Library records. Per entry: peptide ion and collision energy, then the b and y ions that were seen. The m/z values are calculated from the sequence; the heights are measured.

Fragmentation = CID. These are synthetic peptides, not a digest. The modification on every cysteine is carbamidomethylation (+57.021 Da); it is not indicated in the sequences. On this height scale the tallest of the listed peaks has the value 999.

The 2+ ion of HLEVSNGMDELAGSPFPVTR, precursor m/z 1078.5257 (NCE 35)
380.193 ... 109 <b(3)> | 472.288 ... 327 <y(4)> | 479.261 ... 154 <b(4)> | 566.293 ... 117 <b(5)> | 587.317 ... 361 <y(11)++> |
619.356 ... 205 <y(5)> | 680.336 ... 214 <b(6)> | 716.409 ... 999 <y(6)> | 720.825 ... 147 <b(14)++> | 737.358 ... 78 <b(7)> |
803.441 ... 420 <y(7)> | 860.462 ... 666 <y(8)> | 868.398 ... 35 <b(8)> | 888.933 ... 67 <y(17)++> | 931.500 ... 677 <y(9)> |
953.454 ... 165 <y(18)++> | 983.425 ... 477 <b(9)> | 1044.584 ... 225 <y(10)> | 1112.468 ... 109 <b(10)> | 1173.626 ... 550 <y(11)> |
1225.552 ... 357 <b(11)> | 1288.653 ... 295 <y(12)> | 1296.589 ... 460 <b(12)> | 1353.610 ... 193 <b(13)> | 1419.694 ... 70 <y(13)> |
1440.642 ... 532 <b(14)> | 1476.715 ... 436 <y(14)> | 1590.758 ... 219 <y(15)> | 1677.790 ... 635 <y(16)> | 1684.764 ... 387 <b(16)> |
1776.859 ... 300 <y(17)> | 1905.901 ... 146 <y(18)>

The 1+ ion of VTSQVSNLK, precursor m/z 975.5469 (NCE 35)
288.155 ... 6 <b(3)> | 374.240 ... 211 <y(3)> | 416.214 ... 229 <b(4)> | 461.272 ... 909 <y(4)> | 515.282 ... 270 <b(5)> |
560.340 ... 497 <y(5)> | 602.314 ... 72 <b(6)> | 688.399 ... 167 <y(6)> | 716.357 ... 232 <b(7)> | 775.431 ... 659 <y(7)> |
829.441 ... 999 <b(8)> | 876.479 ... 154 <y(8)>

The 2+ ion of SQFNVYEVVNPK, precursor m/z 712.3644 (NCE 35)
216.098 ... 84 <b(2)> | 244.166 ... 138 <y(2)> | 343.198 ... 1 <y(6)++> | 358.208 ... 459 <y(3)> | 363.166 ... 66 <b(3)> |
457.277 ... 139 <y(4)> | 474.263 ... 2 <y(8)++> | 477.209 ... 62 <b(4)> | 531.285 ... 58 <y(9)++> | 556.345 ... 161 <y(5)> |
576.278 ... 425 <b(5)> | 604.819 ... 74 <y(10)++> | 668.848 ... 20 <y(11)++> | 685.388 ... 241 <y(6)> | 739.341 ... 58 <b(6)> |
848.451 ... 999 <y(7)> | 868.384 ... 61 <b(7)> | 947.520 ... 124 <y(8)> | 967.452 ... 76 <b(8)> | 1061.563 ... 217 <y(9)> |
1066.520 ... 316 <b(9)> | 1180.563 ... 169 <b(10)> | 1208.631 ... 371 <y(10)> | 1277.616 ... 2 <b(11)>

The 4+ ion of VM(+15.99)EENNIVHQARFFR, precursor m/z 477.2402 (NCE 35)
161.597 ... 1 <y(2)++> | 275.489 ... 5 <y(6)+++> | 321.175 ... 2 <y(7)+++> | 348.701 ... 26 <y(5)++> | 391.893 ... 47 <y(9)+++> |
412.730 ... 66 <y(6)++> | 469.256 ... 9 <y(3)> | 505.196 ... 76 <b(4)> | 510.936 ... 30 <y(12)+++> | 528.924 ... 10 <b(13)+++> |
530.794 ... 999 <y(8)++> | 577.947 ... 263 <b(14)+++> | 587.336 ... 110 <y(9)++> | 605.780 ... 8 <b(10)++> | 619.239 ... 59 <b(5)> |
625.357 ... 20 <y(4)> | 641.298 ... 9 <b(11)++> | 644.357 ... 38 <y(10)++> | 696.394 ... 5 <y(5)> | 701.379 ... 90 <y(11)++> |
719.349 ... 6 <b(12)++> | 733.282 ... 376 <b(6)> | 765.900 ... 31 <y(12)++> | 824.453 ... 5 <y(6)> | 830.421 ... 16 <y(13)++> |
846.366 ... 40 <b(7)> | 866.417 ... 1 <b(14)++> | 945.435 ... 2 <b(8)> | 961.511 ... 1 <y(7)> | 1060.580 ... 1 <y(8)> |
1082.494 ... 1 <b(9)>

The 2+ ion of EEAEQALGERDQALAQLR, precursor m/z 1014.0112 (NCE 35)
288.203 ... 4 <y(2)> | 330.130 ... 8 <b(3)> | 416.262 ... 25 <y(3)> | 459.172 ... 6 <b(4)> | 487.299 ... 65 <y(4)> |
535.807 ... 110 <y(9)++> | 557.262 ... 2 <b(10)++> | 587.231 ... 8 <b(5)> | 600.328 ... 65 <y(10)++> | 600.383 ... 65 <y(5)> |
628.839 ... 46 <y(11)++> | 658.268 ... 20 <b(6)> | 671.420 ... 86 <y(6)> | 678.805 ... 3 <b(12)++> | 685.381 ... 44 <y(12)++> |
714.323 ... 7 <b(13)++> | 720.900 ... 65 <y(13)++> | 770.866 ... 62 <b(14)++> | 771.352 ... 22 <b(7)> | 784.929 ... 524 <y(14)++> |
799.478 ... 922 <y(7)> | 806.384 ... 7 <b(15)++> | 828.373 ... 28 <b(8)> | 849.450 ... 41 <y(15)++> | 870.413 ... 4 <b(16)++> |
884.969 ... 999 <y(16)++> | 914.505 ... 168 <y(8)> | 926.955 ... 8 <b(17)++> | 949.490 ... 340 <y(17)++> | 957.416 ... 32 <b(9)> |
1070.607 ... 84 <y(9)> | 1113.517 ... 84 <b(10)> | 1199.649 ... 9 <y(10)> | 1228.544 ... 788 <b(11)> | 1256.671 ... 26 <y(11)> |
1356.603 ... 48 <b(12)> | 1369.755 ... 7 <y(12)> | 1427.640 ... 56 <b(13)> | 1440.792 ... 5 <y(13)> | 1540.724 ... 96 <b(14)> |
1568.850 ... 2 <y(14)> | 1611.761 ... 82 <b(15)> | 1739.819 ... 43 <b(16)> | 1768.930 ... 1 <y(16)> | 1852.904 ... 112 <b(17)>

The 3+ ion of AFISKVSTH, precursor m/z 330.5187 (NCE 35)
129.066 ... 12 <y(2)++> | 156.077 ... 16 <y(1)> | 172.582 ... 1 <y(3)++> | 219.113 ... 146 <b(2)> | 222.116 ... 6 <y(4)++> |
257.124 ... 2 <y(2)> | 274.166 ... 6 <b(5)++> | 286.164 ... 10 <y(5)++> | 332.197 ... 1 <b(3)> | 344.156 ... 15 <y(3)> |
367.216 ... 1 <b(7)++> | 386.222 ... 999 <y(7)++> | 417.740 ... 4 <b(8)++> | 419.229 ... 2 <b(4)> | 443.225 ... 25 <y(4)> |
459.756 ... 95 <y(8)++> | 547.324 ... 3 <b(5)> | 571.320 ... 3 <y(5)> | 646.392 ... 1 <b(6)> | 658.352 ... 2 <y(6)>

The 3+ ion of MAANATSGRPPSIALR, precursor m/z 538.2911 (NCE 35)
175.119 ... 65 <y(1)> | 180.124 ... 4 <y(3)++> | 203.085 ... 95 <b(2)> | 274.122 ... 86 <b(3)> | 280.182 ... 5 <y(5)++> |
288.203 ... 11 <y(2)> | 359.240 ... 8 <y(3)> | 377.235 ... 33 <y(7)++> | 388.165 ... 66 <b(4)> | 430.706 ... 74 <b(9)++> |
455.285 ... 45 <y(8)++> | 459.202 ... 138 <b(5)> | 472.324 ... 36 <y(4)> | 479.232 ... 26 <b(10)++> | 483.796 ... 190 <y(9)++> |
527.312 ... 430 <y(10)++> | 527.759 ... 430 <b(11)++> | 559.356 ... 20 <y(5)> | 560.250 ... 30 <b(6)> | 571.275 ... 21 <b(12)++> |
577.836 ... 999 <y(11)++> | 613.354 ... 425 <y(12)++> | 647.282 ... 30 <b(7)> | 656.409 ... 24 <y(6)> | 663.335 ... 20 <b(14)++> |
670.376 ... 533 <y(13)++> | 704.303 ... 31 <b(8)> | 705.894 ... 730 <y(14)++> | 719.877 ... 20 <b(15)++> | 741.413 ... 494 <y(15)++> |
753.462 ... 70 <y(7)> | 860.404 ... 17 <b(9)> | 909.563 ... 2 <y(8)> | 957.457 ... 3 <b(10)> | 1154.664 ... 1 <y(11)> |
1254.626 ... 1 <b(13)>

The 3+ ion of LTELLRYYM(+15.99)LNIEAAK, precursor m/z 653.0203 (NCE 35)
215.139 ... 49 <b(2)> | 218.150 ... 5 <y(2)> | 266.160 ... 2 <y(5)++> | 289.187 ... 17 <y(3)> | 323.182 ... 6 <y(6)++> |
344.182 ... 28 <b(3)> | 363.729 ... 7 <b(6)++> | 379.724 ... 9 <y(7)++> | 418.230 ... 38 <y(4)> | 445.261 ... 9 <b(7)++> |
453.242 ... 9 <y(8)++> | 457.266 ... 29 <b(4)> | 526.792 ... 38 <b(8)++> | 531.314 ... 75 <y(5)> | 534.773 ... 56 <y(9)++> |
570.350 ... 34 <b(5)> | 600.310 ... 81 <b(9)++> | 616.305 ... 32 <y(10)++> | 645.357 ... 75 <y(6)> | 656.852 ... 9 <b(10)++> |
694.356 ... 136 <y(11)++> | 713.874 ... 76 <b(11)++> | 726.451 ... 18 <b(6)> | 750.898 ... 252 <y(12)++> | 758.441 ... 102 <y(7)> |
770.416 ... 50 <b(12)++> | 807.440 ... 280 <y(13)++> | 870.455 ... 22 <b(14)++> | 871.961 ... 999 <y(14)++> | 889.514 ... 35 <b(7)> |
905.476 ... 97 <y(8)> | 922.485 ... 202 <y(15)++> | 1052.578 ... 11 <b(8)> | 1068.539 ... 7 <y(9)> | 1199.613 ... 7 <b(9)> |
1231.603 ... 10 <y(10)> | 1312.697 ... 2 <b(10)>

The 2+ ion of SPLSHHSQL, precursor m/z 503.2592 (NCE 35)
185.092 ... 34 <b(2)> | 260.160 ... 26 <y(2)> | 298.176 ... 65 <b(3)> | 311.159 ... 5 <y(5)++> | 330.167 ... 25 <b(6)++> |
347.193 ... 40 <y(3)> | 354.675 ... 9 <y(6)++> | 373.683 ... 56 <b(7)++> | 385.208 ... 54 <b(4)> | 411.217 ... 134 <y(7)++> |
437.712 ... 999 <b(8)++> | 459.743 ... 231 <y(8)++> | 484.251 ... 88 <y(4)> | 522.267 ... 33 <b(5)> | 621.310 ... 86 <y(5)> |
659.326 ... 104 <b(6)> | 708.342 ... 238 <y(6)> | 746.358 ... 102 <b(7)> | 821.426 ... 104 <y(7)> | 874.417 ... 15 <b(8)> |
918.479 ... 2 <y(8)>

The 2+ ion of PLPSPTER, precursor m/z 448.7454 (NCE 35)
175.119 ... 3 <y(1)> | 211.144 ... 301 <b(2)> | 251.635 ... 1 <y(4)++> | 304.162 ... 1 <y(2)> | 308.197 ... 4 <b(3)> |
343.677 ... 371 <y(6)++> | 395.229 ... 5 <b(4)> | 400.219 ... 24 <y(7)++> | 405.209 ... 1 <y(3)> | 492.282 ... 1 <b(5)> |
502.262 ... 23 <y(4)> | 589.294 ... 16 <y(5)> | 686.347 ... 999 <y(6)> | 722.372 ... 4 <b(7)> | 799.431 ... 4 <y(7)>

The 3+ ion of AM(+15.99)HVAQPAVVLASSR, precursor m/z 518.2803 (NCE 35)
175.095 ... 22 <y(3)++> | 175.119 ... 22 <y(1)> | 219.080 ... 3 <b(2)> | 228.107 ... 2 <b(4)++> | 262.151 ... 86 <y(2)> |
263.626 ... 1 <b(5)++> | 267.156 ... 24 <y(5)++> | 316.690 ... 63 <y(6)++> | 327.655 ... 25 <b(6)++> | 349.183 ... 313 <y(3)> |
356.139 ... 3 <b(3)> | 366.224 ... 56 <y(7)++> | 376.181 ... 13 <b(7)++> | 401.743 ... 12 <y(8)++> | 411.700 ... 408 <b(8)++> |
420.220 ... 649 <y(4)> | 450.269 ... 159 <y(9)++> | 455.207 ... 10 <b(4)> | 461.234 ... 887 <b(9)++> | 510.768 ... 731 <b(10)++> |
526.244 ... 3 <b(5)> | 533.304 ... 388 <y(5)> | 567.310 ... 999 <b(11)++> | 599.351 ... 5 <y(12)++> | 602.829 ... 544 <b(12)++> |
632.373 ... 371 <y(6)> | 646.345 ... 227 <b(13)++> | 654.303 ... 84 <b(6)> | 667.881 ... 7 <y(13)++> | 689.861 ... 30 <b(14)++> |
731.441 ... 195 <y(7)> | 741.398 ... 6 <y(14)++> | 751.356 ... 5 <b(7)> | 802.478 ... 7 <y(8)> | 822.393 ... 50 <b(8)> |
899.531 ... 18 <y(9)> | 921.461 ... 85 <b(9)> | 1020.530 ... 34 <b(10)>

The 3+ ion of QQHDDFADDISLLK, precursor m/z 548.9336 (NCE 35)
187.144 ... 22 <y(3)++> | 197.595 ... 6 <b(3)++> | 255.109 ... 7 <b(4)++> | 257.124 ... 3 <b(2)> | 260.197 ... 48 <y(2)> |
287.202 ... 6 <y(5)++> | 312.622 ... 57 <b(5)++> | 344.716 ... 23 <y(6)++> | 373.281 ... 63 <y(3)> | 386.156 ... 161 <b(6)++> |
394.183 ... 17 <b(3)> | 402.229 ... 127 <y(7)++> | 421.675 ... 278 <b(7)++> | 437.748 ... 87 <y(8)++> | 460.313 ... 441 <y(4)> |
479.188 ... 214 <b(8)++> | 509.210 ... 10 <b(4)> | 511.282 ... 71 <y(9)++> | 573.397 ... 279 <y(5)> | 593.244 ... 97 <b(10)++> |
624.237 ... 68 <b(5)> | 626.309 ... 11 <y(11)++> | 636.760 ... 40 <b(11)++> | 688.424 ... 395 <y(6)> | 693.302 ... 48 <b(12)++> |
694.838 ... 29 <y(12)++> | 749.844 ... 84 <b(13)++> | 758.868 ... 15 <y(13)++> | 771.306 ... 119 <b(6)> | 803.451 ... 999 <y(7)> |
842.343 ... 80 <b(7)> | 874.488 ... 282 <y(8)> | 957.370 ... 14 <b(8)> | 1021.556 ... 56 <y(9)> | 1072.397 ... 29 <b(9)> |
1136.583 ... 8 <y(10)> | 1185.481 ... 1 <b(10)> | 1251.610 ... 1 <y(11)> | 1272.513 ... 1 <b(11)> | 1385.597 ... 2 <b(12)>